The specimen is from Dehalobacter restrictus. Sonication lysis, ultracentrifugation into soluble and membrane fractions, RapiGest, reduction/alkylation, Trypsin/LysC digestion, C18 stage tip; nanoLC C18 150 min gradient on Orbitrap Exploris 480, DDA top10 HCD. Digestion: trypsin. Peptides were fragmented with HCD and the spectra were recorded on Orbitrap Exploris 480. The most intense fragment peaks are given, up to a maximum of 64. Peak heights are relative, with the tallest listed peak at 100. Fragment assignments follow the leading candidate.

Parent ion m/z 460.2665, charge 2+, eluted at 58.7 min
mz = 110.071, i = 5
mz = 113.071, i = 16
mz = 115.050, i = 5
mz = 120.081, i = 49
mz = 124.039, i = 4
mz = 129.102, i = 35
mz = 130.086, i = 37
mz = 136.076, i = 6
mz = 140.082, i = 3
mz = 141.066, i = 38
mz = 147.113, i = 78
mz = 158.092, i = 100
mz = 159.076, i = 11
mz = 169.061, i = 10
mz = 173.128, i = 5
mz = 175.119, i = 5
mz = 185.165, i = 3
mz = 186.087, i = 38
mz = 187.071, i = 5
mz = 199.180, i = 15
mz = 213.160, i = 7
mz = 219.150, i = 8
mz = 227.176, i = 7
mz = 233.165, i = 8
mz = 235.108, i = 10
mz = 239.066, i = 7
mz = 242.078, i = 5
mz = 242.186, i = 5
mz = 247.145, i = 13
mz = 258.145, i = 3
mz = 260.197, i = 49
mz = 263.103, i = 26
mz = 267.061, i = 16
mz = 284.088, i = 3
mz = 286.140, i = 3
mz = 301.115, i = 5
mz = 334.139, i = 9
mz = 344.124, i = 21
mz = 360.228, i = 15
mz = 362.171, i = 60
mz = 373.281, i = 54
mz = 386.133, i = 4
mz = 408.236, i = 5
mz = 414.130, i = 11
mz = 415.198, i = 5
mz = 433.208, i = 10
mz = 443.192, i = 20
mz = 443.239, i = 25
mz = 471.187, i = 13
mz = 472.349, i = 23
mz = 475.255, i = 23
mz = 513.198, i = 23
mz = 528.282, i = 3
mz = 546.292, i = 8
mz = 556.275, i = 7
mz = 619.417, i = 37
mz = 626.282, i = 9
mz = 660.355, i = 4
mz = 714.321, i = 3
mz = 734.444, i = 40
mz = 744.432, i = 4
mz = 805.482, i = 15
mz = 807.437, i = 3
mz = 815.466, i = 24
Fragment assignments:
y1: 147.113
y2: 260.197
y3: 373.281
y4: 472.349
y5: 619.417
y6: 734.444
y7: 805.482
b2: 186.087
b3: 301.115
y1-H2O: 129.102
y1-NH3: 130.086
y2-H2O: 242.186
b2-NH3: 169.061
b3-NH3: 284.088
a2: 158.092
internal AD-CO: 159.076
internal VL-CO: 185.165
internal AD: 187.071
internal LI-CO: 199.180
internal VL: 213.160
internal FV-CO: 219.150
internal LI: 227.176
internal DF-CO: 235.108
internal FV: 247.145
internal DF: 263.103
internal ADF: 334.139
internal FVL: 360.228
internal DFV: 362.171
internal ADFV: 433.208
internal DFVL: 475.255
imm(F): 120.081
Suggested sequence: NADFVLIK [very high]
Modifications: none | Formula: C43H70N10O12 | Error: +1.1 ppm | Matched intensity: 71% | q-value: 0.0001 | Taxon: Dehalobacter restrictus | Neutral mass: 918.518 Da | Residues whose order the peaks leave open: none